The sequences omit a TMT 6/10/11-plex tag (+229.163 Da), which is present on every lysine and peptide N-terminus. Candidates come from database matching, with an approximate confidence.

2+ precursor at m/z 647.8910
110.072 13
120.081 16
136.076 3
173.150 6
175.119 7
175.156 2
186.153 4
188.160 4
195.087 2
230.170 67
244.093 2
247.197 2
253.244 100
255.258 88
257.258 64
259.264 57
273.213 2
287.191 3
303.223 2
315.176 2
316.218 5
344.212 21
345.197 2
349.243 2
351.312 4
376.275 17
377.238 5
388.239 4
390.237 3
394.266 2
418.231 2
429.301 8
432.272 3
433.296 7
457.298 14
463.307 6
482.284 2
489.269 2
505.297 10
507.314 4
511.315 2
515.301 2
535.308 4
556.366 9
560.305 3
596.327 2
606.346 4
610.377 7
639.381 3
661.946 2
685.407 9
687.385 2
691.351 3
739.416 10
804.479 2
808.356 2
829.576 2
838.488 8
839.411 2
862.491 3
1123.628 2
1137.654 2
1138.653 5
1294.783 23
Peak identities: {"y1 +K": 376.28, "y2 +S": 463.31, "y3 +F": 610.38, "y4 +E": 739.42, "y5 +V": 838.49, "b1 +N": 344.21, "b2 +L": 457.30, "b3 +V": 556.37, "b4 +E": 685.41, "a1": 316.22, "a2": 429.30, "parent-NH3++": 639.38, "parent": 1294.78, "Imm-F": 120.08, "tag ion": 230.17}
Ranking:
* NLVEFSK [firm]
PTMs: only the fixed ones | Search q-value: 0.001 | Protein match: Exostosin GT47 domain-containing protein (KIW84_061130, A0A9D4W451) | Observed mass: 1293.767 Da | Stretches of unproven order: none

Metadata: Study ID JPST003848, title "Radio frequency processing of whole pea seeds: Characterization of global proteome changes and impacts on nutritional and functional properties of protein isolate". Species: Lathyrus oleraceus subsp. oleraceus. Conditions of this sample: material: seed protein isolate. Protease for the digest: trypsin. Data acquired on Q Exactive.